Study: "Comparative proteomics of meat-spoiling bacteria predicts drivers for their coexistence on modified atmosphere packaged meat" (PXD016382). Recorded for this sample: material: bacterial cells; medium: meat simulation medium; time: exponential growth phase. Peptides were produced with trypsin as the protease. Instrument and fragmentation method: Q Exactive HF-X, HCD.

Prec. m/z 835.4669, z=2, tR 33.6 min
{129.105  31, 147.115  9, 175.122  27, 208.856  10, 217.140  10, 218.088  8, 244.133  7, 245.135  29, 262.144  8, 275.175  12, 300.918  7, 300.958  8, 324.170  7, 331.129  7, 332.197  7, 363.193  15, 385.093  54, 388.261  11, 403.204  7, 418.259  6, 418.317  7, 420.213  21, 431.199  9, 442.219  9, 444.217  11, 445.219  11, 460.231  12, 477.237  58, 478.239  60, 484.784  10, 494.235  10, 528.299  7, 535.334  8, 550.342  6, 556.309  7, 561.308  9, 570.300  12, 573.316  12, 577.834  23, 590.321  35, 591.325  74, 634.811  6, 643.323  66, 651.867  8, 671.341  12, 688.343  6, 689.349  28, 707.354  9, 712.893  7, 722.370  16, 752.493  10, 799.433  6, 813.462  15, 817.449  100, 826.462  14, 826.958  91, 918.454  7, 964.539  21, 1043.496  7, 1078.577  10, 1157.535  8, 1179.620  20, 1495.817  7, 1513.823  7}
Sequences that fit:
1. RGNVVIIGGGSAGTNAAR, probability 0.60
2. other, probability 0.40
Assigned peaks: 175.122 = y(1) | 918.454 = y(11) | 1513.823 = y(17) | 752.493 = b(7) | 712.893 = b(16)^2 | 1495.817 = b(17) | 643.323 = y(7)-NH3 | 561.308 = b(13)-NH3^2 | 826.462 = prec-H2O^2 | 826.958 = prec-NH3^2